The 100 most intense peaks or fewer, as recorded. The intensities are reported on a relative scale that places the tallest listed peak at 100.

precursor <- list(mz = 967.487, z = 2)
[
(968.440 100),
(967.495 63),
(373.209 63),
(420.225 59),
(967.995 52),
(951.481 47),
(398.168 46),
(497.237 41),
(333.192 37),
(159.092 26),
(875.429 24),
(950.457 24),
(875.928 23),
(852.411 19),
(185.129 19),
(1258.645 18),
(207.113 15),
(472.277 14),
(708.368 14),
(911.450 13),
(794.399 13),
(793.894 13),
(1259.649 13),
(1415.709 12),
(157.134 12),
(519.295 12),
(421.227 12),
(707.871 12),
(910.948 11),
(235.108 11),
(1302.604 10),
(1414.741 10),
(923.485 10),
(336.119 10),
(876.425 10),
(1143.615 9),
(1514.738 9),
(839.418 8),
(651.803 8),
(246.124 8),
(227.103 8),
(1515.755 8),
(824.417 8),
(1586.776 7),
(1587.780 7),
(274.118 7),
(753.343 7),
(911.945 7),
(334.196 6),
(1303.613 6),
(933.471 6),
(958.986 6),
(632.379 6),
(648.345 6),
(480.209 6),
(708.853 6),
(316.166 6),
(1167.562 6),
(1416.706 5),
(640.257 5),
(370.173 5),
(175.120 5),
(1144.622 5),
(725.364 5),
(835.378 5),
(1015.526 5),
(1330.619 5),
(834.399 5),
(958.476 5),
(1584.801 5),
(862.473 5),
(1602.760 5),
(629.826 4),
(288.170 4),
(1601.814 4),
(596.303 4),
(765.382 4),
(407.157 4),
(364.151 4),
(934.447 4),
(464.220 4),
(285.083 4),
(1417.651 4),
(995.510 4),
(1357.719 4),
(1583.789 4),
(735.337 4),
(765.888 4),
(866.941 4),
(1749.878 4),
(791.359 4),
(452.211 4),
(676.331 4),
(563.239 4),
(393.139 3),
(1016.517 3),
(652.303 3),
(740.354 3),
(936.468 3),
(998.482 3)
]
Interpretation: IAYGDGVDKH[Oxidation]TELVSWK
Conf.: 90%
Modifications: oxidation on H10
Chemical formula: C87H132N22O28
Monoisotopic mass: 1932.9581 Da
Share of listed intensity explained: 45%
Measured neutral mass: 1932.959 Da
Marked peaks: 420.225 y3 | 497.237 int H[Oxidation]TEL | 333.192 y2 | 159.092 W immonium | 875.429 y15^2 | 875.928 y15^2 M+1 | 185.129 b2 | 1258.645 y10 | 708.368 y12^2 M+1 | 911.450 y16^2 M+1 | 794.399 y14^2 M+1 | 793.894 y14^2 | 1259.649 y10 M+1 | 157.134 a2 | 519.295 y4 | 421.227 y3 M+1 | 707.871 y12^2 | 910.948 y16^2 | 1302.604 b12 | 1414.741 y12 | 336.119 int YGD | 876.425 y15^2 M+2 | 1143.615 y9 | 1514.738 b14 | 651.803 b12^2 | 1586.776 y14 | 1587.780 y14 M+1 | 911.945 y16^2 M+2 | 334.196 y2 M+1 | 1303.613 b12 M+1 | 958.986 precursor-H2O^2 M+1 | 632.379 y5 | 316.166 y2-NH3 | 1144.622 y9 M+1 | 1015.526 y8 | 958.476 precursor-H2O^2 | 1584.801 b15-H2O M+1 | 862.473 y7 | 629.826 y10^2 | 765.382 y13^2 | 407.157 int AYGD | 1357.719 y11 | 1583.789 b15-H2O | 765.888 y13^2 M+1 | 791.359 b8 | 676.331 b7 | 393.139 int YGDG | 652.303 b12^2 M+1 | 998.482 y8-NH3

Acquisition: Sample: Bombyx mori. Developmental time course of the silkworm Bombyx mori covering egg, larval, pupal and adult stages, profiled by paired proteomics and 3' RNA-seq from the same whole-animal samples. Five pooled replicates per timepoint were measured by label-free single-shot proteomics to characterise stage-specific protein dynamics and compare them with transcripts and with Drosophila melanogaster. Sample details: material: whole animal; time: egg, freshly laid (white); stage: egg. The peptides come from proteins digested with trypsin. Note that the data were acquired on Orbitrap Exploris 480 with HCD fragmentation.